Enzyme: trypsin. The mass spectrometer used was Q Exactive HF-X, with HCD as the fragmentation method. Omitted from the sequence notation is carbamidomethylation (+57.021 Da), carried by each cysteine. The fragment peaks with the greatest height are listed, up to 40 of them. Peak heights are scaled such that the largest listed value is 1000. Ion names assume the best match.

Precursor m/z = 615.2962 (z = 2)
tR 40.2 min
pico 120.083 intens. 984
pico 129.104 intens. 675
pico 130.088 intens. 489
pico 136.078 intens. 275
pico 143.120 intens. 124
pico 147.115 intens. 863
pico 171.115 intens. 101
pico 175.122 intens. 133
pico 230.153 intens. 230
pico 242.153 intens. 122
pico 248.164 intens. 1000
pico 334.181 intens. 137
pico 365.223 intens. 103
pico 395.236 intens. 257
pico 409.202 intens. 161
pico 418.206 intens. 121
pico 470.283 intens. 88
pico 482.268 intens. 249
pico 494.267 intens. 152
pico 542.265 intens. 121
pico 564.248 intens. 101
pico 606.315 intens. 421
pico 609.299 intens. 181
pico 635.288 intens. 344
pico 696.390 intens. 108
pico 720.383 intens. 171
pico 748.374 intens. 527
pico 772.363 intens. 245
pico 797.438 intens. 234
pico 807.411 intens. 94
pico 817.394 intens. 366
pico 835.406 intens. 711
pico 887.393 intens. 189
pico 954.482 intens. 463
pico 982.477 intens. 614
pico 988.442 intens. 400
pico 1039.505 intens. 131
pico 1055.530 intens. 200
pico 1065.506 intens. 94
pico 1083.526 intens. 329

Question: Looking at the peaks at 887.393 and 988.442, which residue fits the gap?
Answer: The separation is 101.049, consistent with threonine (T) at residue mass 101.048.

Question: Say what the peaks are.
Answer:
ion	m/z
Imm-F	120.083
y1-H2O	129.104
y1-NH3	130.088
Imm-Y	136.078
y1	147.115
b3	242.153
y3	365.223
y4	494.267
y9-H2O²⁺	542.265
y5	609.299
y6	772.363
y7	887.393
y8	988.442
y9-H2O	1083.526

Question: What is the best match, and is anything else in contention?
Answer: AGITDYN[Deamidated]EFAK
Match confidence: near certain, 99%

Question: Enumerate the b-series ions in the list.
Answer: b3.

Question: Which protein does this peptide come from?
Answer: Putative transaldolase (BTBSAS_120033, A0A2X0QHE5, Brochothrix thermosphacta), residues 39 to 49; it is shared, with other genes numbering 1.

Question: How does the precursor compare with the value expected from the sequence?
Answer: Calc. m/z 615.2879, error +13.5 ppm.

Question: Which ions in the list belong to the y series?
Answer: y1, y3, y4, y5, y6, y7 and y8.